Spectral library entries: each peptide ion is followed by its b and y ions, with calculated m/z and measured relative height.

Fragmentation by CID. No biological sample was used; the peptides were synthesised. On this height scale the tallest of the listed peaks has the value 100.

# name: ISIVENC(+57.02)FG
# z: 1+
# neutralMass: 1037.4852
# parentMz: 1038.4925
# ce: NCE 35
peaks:
	314.207 / 5 b3
	383.138 / 14 y3
	413.276 / 5 b4
	497.181 / 44 y4
	542.318 / 14 b5
	626.224 / 39 y5
	656.361 / 58 b6
	725.292 / 77 y6
	816.392 / 100 b7
	838.376 / 36 y7
	925.408 / 6 y8
	963.460 / 81 b8

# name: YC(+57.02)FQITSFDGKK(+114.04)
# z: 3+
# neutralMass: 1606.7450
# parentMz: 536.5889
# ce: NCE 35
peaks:
	195.129 / 1 y2^2
	223.640 / 3 y3^2
	261.156 / 10 y1
	281.153 / 2 y4^2
	324.101 / 34 b2
	354.687 / 30 y5^2
	389.251 / 27 y2
	398.203 / 44 y6^2
	446.272 / 53 y3
	448.727 / 55 y7^2
	471.170 / 7 b3
	505.269 / 21 y8^2
	561.299 / 100 y4
	569.299 / 5 y9^2
	599.228 / 34 b4
	642.833 / 69 y10^2
	674.306 / 4 b11^2
	708.367 / 59 y5
	712.312 / 60 b5
	722.848 / 28 y11^2
	795.400 / 85 y6
	813.360 / 22 b6
	896.447 / 20 y7
	900.392 / 9 b7
	1009.531 / 5 y8
	1162.487 / 1 b9

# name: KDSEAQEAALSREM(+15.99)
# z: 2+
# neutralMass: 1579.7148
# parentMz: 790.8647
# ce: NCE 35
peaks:
	244.129 / 16 b2
	295.096 / 4 y2
	331.161 / 4 b3
	394.675 / 2 b7^2
	397.197 / 3 y7^2
	430.193 / 2 b8^2
	451.197 / 24 y3
	460.204 / 12 b4
	461.719 / 3 y8^2
	522.254 / 1 b10^2
	525.748 / 1 y9^2
	531.241 / 19 b5
	538.229 / 96 y4
	561.266 / 3 y10^2
	565.770 / 3 b11^2
	625.788 / 7 y11^2
	643.820 / 33 b12^2
	651.313 / 87 y5
	659.299 / 31 b6
	669.304 / 5 y12^2
	708.342 / 82 b13^2
	722.350 / 95 y6
	726.817 / 11 y13^2
	793.387 / 58 y7
	859.379 / 51 b8
	922.430 / 100 y8
	930.416 / 52 b9
	1043.500 / 77 b10
	1050.488 / 70 y9
	1121.526 / 73 y10
	1130.532 / 20 b11
	1250.568 / 14 y11
	1286.634 / 11 b12
	1337.600 / 60 y12
	1415.676 / 5 b13
	1452.627 / 47 y13

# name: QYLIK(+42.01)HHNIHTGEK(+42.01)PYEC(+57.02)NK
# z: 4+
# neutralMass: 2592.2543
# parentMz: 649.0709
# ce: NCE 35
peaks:
	261.156 / 2 y2
	292.129 / 1 b2
	327.488 / 1 y7^3
	357.150 / 1 y5^2
	389.510 / 2 y9^3
	397.221 / 2 b9^3
	405.676 / 60 y6^2
	413.235 / 1 b6^2
	421.186 / 6 y3
	481.764 / 2 b7^2
	490.729 / 9 y7^2
	506.573 / 1 y12^3
	518.297 / 4 b4
	538.785 / 1 b8^2
	544.588 / 1 y13^3
	550.229 / 12 y4
	555.250 / 2 y8^2
	583.761 / 14 y9^2
	595.327 / 24 b9^2
	627.664 / 6 b15^3
	634.285 / 15 y10^2
	635.960 / 9 y15^3
	663.857 / 1 b10^2
	682.018 / 3 b16^3
	688.403 / 1 b5
	692.662 / 13 y16^3
	702.814 / 1 y11^2
	713.292 / 10 y5
	714.381 / 5 b11^2
	725.032 / 3 b17^3
	730.357 / 10 y17^3
	742.891 / 1 b12^2
	759.356 / 8 y12^2
	768.051 / 29 y18^3
	807.413 / 35 b13^2
	810.345 / 100 y6
	816.378 / 13 y13^2
	822.406 / 4 y19^3
	884.907 / 38 y14^2
	892.466 / 13 b14^2
	980.451 / 3 y7
	1022.524 / 1 b16^2
	1151.573 / 1 y18^2

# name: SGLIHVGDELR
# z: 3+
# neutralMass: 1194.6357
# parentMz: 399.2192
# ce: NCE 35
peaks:
	145.061 / 7 b2
	254.648 / 2 b5^2
	258.145 / 8 b3
	288.203 / 6 y2
	304.182 / 2 b6^2
	344.685 / 6 y6^2
	390.206 / 1 b8^2
	413.214 / 19 y7^2
	417.246 / 2 y3
	454.727 / 2 b9^2
	469.756 / 96 y8^2
	508.288 / 5 b5
	526.298 / 100 y9^2
	532.273 / 2 y4
	554.809 / 57 y10^2
	589.294 / 10 y5
	688.362 / 7 y6

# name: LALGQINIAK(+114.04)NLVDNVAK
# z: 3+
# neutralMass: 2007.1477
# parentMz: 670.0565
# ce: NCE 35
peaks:
	298.213 / 2 b3
	355.234 / 1 b4
	431.261 / 4 y4
	483.293 / 3 b5
	546.288 / 14 y5
	557.814 / 8 y9^2
	568.843 / 1 b10^2
	593.333 / 9 y10^2
	596.377 / 4 b6
	625.864 / 2 b11^2
	645.357 / 27 y6
	649.875 / 2 y11^2
	682.406 / 4 b12^2
	706.896 / 11 y12^2
	710.420 / 4 b7
	731.941 / 1 b13^2
	758.441 / 6 y7
	763.438 / 17 y13^2
	789.454 / 3 b14^2
	823.504 / 6 b8
	827.468 / 7 y14^2
	855.979 / 67 y15^2
	872.484 / 9 y8
	894.541 / 3 b9
	896.010 / 2 b16^2
	912.521 / 100 y16^2
	931.528 / 1 b17^2
	948.039 / 7 y17^2
	1114.621 / 1 y9
	1185.659 / 1 y10